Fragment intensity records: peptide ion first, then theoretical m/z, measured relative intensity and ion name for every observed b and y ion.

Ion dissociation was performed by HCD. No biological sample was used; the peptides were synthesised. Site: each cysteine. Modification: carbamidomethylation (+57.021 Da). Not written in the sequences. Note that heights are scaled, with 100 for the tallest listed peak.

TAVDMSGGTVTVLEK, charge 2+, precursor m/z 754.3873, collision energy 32
147.113	10 = y1
173.092	100 = b2
272.160	14 = b3
276.155	9 = y2
387.187	29 = b4
389.239	24 = y3
488.308	12 = y4
518.228	3 = b5
561.297	1 = y11++
589.356	21 = y5
605.260	2 = b6
688.424	7 = y6
789.472	5 = y7
846.493	11 = y8
903.515	39 = y9
990.547	54 = y10
1121.587	21 = y11
1236.614	36 = y12
1335.682	9 = y13

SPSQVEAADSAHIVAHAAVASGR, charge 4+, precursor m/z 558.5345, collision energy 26
185.092	35 = b2
319.172	10 = y3
384.709	5 = y8++
390.210	30 = y4
396.891	15 = y12+++
400.183	20 = b4
449.581	20 = y14+++
469.762	5 = y10++
489.278	40 = y5
499.251	15 = b5
511.602	15 = y16+++
526.304	15 = y11++
534.262	50 = b16+++
535.281	35 = y17+++
557.941	80 = b17+++
560.315	50 = y6
578.296	45 = y18+++
581.620	35 = b18+++
594.833	30 = y12++
611.318	100 = y19+++
614.643	15 = b19+++
631.352	30 = y7
654.005	15 = y20+++
673.868	10 = y14++
683.015	45 = y21+++
731.381	30 = y15++
732.360	25 = b15++
766.900	25 = y16++
802.419	40 = y17++
866.940	45 = y18++
916.474	30 = y19++
938.517	5 = y10

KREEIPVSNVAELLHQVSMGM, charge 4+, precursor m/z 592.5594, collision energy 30
150.058	91 = y1
207.080	100 = y2
328.690	3 = b5++
338.120	12 = y3
377.216	8 = b6++
408.563	2 = b11+++
425.152	6 = y4
426.751	20 = b7++
470.267	9 = b8++
527.288	36 = b9++
543.289	3 = b4
572.653	5 = b15+++
576.822	66 = b10++
612.341	23 = b11++
615.339	63 = b16+++
648.362	19 = b17+++
656.373	15 = b5
676.862	17 = b12++
677.372	51 = b18+++
721.053	1 = b19+++
733.404	12 = b13++
740.060	7 = b20+++
789.946	8 = b14++
852.494	8 = b7
856.429	2 = y16++
858.476	10 = b15++
922.505	14 = b16++
939.526	3 = b8
972.039	14 = b17++
1015.555	38 = b18++
1053.569	5 = b9

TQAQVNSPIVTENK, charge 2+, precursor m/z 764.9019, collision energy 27
147.113	3 = y1
230.114	100 = b2
261.156	15 = y2
301.151	41 = b3
390.198	10 = y3
429.209	32 = b4
491.246	55 = y4
528.278	25 = b5
590.314	22 = y5
614.830	3 = y11++
642.321	6 = b6
650.349	7 = y12++
703.398	1 = y6
714.378	2 = y13++
729.353	7 = b7
800.451	38 = y7
887.483	31 = y8
939.489	5 = b9
1001.526	84 = y9
1038.558	6 = b10
1100.595	54 = y10
1139.605	2 = b11
1228.653	24 = y11
1299.690	61 = y12

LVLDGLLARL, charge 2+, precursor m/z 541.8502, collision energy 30
213.160	56 = b2
288.203	2 = y2
326.244	3 = b3
359.240	8 = y3
435.774	3 = y8++
441.271	3 = b4
472.324	16 = y4
476.303	1 = b9++
498.292	2 = b5
585.408	4 = y5
642.430	37 = y6
757.457	47 = y7
870.541	100 = y8
969.609	7 = y9

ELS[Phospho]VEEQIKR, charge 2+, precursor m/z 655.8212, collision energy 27
175.119	32 = y1
243.134	10 = b2
303.214	22 = y2
401.725	7 = y6++
410.132	6 = b3
416.298	18 = y3
451.259	17 = y7++
534.758	24 = y8++
544.357	28 = y4
673.399	54 = y5
802.442	100 = y6
901.510	22 = y7
1068.509	12 = y8